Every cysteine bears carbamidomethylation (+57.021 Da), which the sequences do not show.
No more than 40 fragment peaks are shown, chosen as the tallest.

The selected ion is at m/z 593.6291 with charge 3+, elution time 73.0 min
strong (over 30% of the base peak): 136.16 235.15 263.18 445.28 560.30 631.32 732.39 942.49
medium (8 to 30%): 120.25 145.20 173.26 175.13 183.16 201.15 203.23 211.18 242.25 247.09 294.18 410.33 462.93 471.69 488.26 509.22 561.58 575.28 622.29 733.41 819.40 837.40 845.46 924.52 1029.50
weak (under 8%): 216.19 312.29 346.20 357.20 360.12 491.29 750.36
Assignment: YVMDLQSPLTADGNVR [0.99]
Molecular formula: C76H123N21O26S
Share of listed intensity explained: 76%
Bond coverage: 11 of 15
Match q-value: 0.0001
Observed mass: 1777.865 Da
Stretches of unproven order: Y1-V2, M3-D4, G13-V15
What each peak is: 175.13 y1, 445.28 y4, 560.30 y5, 631.32 y6, 732.39 y7, 845.46 y8, 942.49 y9, 471.69 y9²⁺, 1029.50 y10, 263.18 b2, 509.22 b4, 622.29 b5, 750.36 b6, 837.40 b7, 575.28 b10²⁺, 924.52 y9-H2O, 462.93 y9-H2O²⁺, 491.29 b4-H2O, 819.40 b7-H2O, 235.15 a2, 136.16 Y immonium, 733.41 y7 M+1

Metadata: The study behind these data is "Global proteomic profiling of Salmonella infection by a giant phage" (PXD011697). Sample details: organism: Salmonella enterica serovar Typhimurium; material: cells; medium: M9CA medium with glucose. Cleaved with trypsin. The measurements were made on Orbitrap Fusion Lumos. Fragments were measured at unit resolution, so match them within 0.5 m/z.